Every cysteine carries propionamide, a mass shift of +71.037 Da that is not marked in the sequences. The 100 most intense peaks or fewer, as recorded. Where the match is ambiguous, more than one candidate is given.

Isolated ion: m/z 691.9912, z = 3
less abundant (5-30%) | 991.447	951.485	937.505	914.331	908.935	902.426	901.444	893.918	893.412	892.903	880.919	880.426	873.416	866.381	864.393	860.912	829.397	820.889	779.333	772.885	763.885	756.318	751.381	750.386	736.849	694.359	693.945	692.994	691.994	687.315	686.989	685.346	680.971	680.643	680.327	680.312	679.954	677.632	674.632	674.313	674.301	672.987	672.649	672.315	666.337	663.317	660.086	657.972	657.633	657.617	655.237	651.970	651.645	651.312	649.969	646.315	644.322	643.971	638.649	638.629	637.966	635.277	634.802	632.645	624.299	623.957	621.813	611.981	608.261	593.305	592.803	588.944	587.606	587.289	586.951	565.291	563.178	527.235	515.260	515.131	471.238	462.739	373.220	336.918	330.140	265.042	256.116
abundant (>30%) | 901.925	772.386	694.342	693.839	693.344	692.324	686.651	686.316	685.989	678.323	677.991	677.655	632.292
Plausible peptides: unidentified

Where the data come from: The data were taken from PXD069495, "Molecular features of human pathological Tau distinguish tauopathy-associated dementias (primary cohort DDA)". The sample was prepared from Homo sapiens. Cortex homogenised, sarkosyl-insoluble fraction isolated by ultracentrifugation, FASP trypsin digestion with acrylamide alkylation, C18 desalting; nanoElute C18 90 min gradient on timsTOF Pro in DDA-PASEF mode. Sample details: material: cerebral cortex; clinical group: Alzheimer disease; extract: sarkosyl-insoluble fraction. The proteins had been digested by trypsin. Spectrometer: timsTOF Pro.